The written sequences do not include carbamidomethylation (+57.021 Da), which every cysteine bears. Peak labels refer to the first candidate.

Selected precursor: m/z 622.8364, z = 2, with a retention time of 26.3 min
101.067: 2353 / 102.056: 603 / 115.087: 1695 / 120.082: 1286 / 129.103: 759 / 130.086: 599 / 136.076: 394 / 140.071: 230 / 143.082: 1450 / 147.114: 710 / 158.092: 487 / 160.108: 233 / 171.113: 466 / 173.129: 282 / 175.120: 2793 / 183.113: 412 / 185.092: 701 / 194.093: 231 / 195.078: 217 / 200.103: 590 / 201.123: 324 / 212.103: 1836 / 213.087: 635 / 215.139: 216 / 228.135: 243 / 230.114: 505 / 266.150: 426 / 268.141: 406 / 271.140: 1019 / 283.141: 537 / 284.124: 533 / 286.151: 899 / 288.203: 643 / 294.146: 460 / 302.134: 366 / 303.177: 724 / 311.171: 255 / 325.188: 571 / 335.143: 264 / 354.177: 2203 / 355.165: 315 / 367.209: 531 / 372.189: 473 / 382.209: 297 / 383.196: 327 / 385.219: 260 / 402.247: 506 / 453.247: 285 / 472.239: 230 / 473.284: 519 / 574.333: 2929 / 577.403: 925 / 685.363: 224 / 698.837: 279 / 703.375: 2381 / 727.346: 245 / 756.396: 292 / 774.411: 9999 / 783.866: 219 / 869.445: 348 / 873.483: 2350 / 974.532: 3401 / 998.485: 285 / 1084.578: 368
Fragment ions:
175.120: y1+ +R
303.177: y2+ +Q
402.247: y3+ +V
473.284: y4+ +A
574.333: y5+ +T
703.375: y6+ +E
774.411: y7+ +A
873.483: y8+ +V
974.532: y9+ +T
143.082: b2+ +AA
271.140: b3+ +Q
372.189: b4+ +T
158.092: y1-NH3+
286.151: y2-NH3+
385.219: y3-NH3+
685.363: y6-H2O+
756.396: y7-H2O+
1084.578: y10-H2O+
354.177: b4-H2O+
355.165: b4-NH3+
453.247: b5-H2O+
115.087: a2+
171.113: int VA
173.129: int TV-CO
183.113: int TV-H2O
200.103: int AQ
201.123: int TV
212.103: int QT-H2O
228.135: int VQ
230.114: int QT
284.124: int AET-H2O
302.134: int AET
102.056: imm. E
ID: AAQTVAETAVQR
How sure: 0.99
Modified residues: none
Theoretical neutral mass: 1243.6521 Da
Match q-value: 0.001
Source protein: Small ribosomal subunit protein uS11 (rpsK, A0AA87NTY6)
Order not shown by the fragments: none

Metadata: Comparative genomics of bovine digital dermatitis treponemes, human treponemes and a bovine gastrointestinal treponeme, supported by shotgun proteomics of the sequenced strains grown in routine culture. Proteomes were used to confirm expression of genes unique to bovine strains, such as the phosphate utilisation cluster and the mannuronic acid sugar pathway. Cell pellets lysed in SDS/DTT with heating and sonication, FASP digestion with trypsin, desalted; nanoLC on a 50 cm C18 column with a 90 min gradient; Q Exactive data-dependent top-10 HCD. Digestion enzyme: trypsin. The measurements were made on Q Exactive.